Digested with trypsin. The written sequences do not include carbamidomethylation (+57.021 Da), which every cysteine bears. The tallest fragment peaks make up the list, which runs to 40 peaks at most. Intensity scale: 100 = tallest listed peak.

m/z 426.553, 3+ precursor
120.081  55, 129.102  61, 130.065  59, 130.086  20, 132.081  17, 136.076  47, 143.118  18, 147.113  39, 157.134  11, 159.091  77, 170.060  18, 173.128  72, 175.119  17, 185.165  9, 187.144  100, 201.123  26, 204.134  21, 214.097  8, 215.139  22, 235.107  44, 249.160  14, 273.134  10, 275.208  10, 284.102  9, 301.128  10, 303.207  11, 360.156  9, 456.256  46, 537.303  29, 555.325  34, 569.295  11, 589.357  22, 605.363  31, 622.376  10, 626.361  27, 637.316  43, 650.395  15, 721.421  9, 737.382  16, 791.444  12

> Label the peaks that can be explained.
mz,ion
129.102,y1-H2O
130.086,y1-NH3
147.113,y1
159.091,imm. W
273.134,a2
275.208,y2
284.102,b2-NH3
301.128,b2
605.363,y6
791.444,y7

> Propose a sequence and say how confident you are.
WNWWGSSVKK (confidence 99%)

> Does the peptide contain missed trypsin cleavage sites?
Yes: after K9 (1 in all).